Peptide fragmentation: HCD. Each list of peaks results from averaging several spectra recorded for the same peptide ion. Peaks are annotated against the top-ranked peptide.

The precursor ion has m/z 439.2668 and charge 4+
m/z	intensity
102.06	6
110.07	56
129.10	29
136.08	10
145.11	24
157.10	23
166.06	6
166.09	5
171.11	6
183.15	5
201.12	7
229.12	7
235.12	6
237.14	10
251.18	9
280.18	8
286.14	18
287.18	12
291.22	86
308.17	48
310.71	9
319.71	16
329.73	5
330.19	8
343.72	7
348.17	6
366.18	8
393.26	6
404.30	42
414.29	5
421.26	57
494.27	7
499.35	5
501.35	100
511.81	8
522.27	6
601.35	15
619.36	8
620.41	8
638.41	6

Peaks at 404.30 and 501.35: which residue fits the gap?
The match is proline (P): gap 97.05, residue mass 97.05.

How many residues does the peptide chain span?
Length: 13 residues.

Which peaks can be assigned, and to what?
{"291.22": "y(1) +K[iTRAQ4plex]", "404.30": "y(2) +L", "501.35": "y(3) +P", "251.18": "y(3)(2+)", "638.41": "y(4) +H", "319.71": "y(4)(2+)", "511.81": "y(8)(2+)", "308.17": "b(1) +[iTRAQ4plex]-Y", "421.26": "b(2) +I", "619.36": "b(4) +PT", "620.41": "y(4)-H2O", "601.35": "b(4)-H2O", "280.18": "a(1)", "393.26": "a(2)", "129.10": "internal-GV-CO", "157.10": "internal-GV", "171.11": "internal-LG", "201.12": "internal-VE-CO", "229.12": "internal-VE", "235.12": "internal-HP", "237.14": "internal-VH", "286.14": "internal-GVE", "348.17": "internal-EVH-H2O", "366.18": "internal-EVH", "102.06": "E immonium", "110.07": "H immonium", "136.08": "Y immonium", "145.11": "intact tag"}

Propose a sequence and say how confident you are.
[iTRAQ4plex]-YIPTLGVEVHPLK[iTRAQ4plex]
Estimated confidence: 99%
Also possible: nothing close